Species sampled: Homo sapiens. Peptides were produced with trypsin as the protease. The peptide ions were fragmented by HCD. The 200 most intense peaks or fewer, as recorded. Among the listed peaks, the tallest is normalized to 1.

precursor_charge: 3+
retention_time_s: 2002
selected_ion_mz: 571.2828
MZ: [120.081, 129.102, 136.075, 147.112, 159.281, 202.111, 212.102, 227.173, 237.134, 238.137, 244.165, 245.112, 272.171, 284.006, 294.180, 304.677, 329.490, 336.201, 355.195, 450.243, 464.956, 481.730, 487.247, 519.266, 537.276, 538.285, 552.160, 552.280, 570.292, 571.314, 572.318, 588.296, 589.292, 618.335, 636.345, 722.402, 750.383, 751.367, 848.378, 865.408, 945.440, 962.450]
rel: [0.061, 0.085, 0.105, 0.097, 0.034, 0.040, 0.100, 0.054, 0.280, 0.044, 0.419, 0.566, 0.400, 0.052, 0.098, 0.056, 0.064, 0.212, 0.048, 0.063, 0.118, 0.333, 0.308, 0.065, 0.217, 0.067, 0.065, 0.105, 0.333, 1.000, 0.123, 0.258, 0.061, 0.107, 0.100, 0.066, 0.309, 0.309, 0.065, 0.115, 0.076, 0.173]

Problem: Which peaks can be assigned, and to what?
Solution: 129.102 y1-H2O+ | 136.075 Y immonium | 147.112 y1+ | 212.102 internal NP | 237.134 b2+ | 238.137 b2+ isotope | 244.165 y2+ | 336.201 b3+ | 355.195 y3-H2O+ | 450.243 b4+ | 481.730 y9++ | 487.247 y5+ | 519.266 b5-H2O+ | 537.276 b5+ | 588.296 y6+ | 618.335 b6-H2O+ | 636.345 b6+ | 750.383 b7+ | 751.367 y7+ | 848.378 y8-NH3+ | 865.408 y8+ | 945.440 y9-NH3+ | 962.450 y9+

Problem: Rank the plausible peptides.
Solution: VHVNSVNPNYTGGEPK [99%]

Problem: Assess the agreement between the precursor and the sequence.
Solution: Referenced to the computed m/z of 571.2848, the error is -3.5 ppm.

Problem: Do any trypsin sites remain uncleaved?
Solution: No missed cleavages.

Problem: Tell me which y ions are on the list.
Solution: y1, y2, y5, y6, y7, y8 and y9.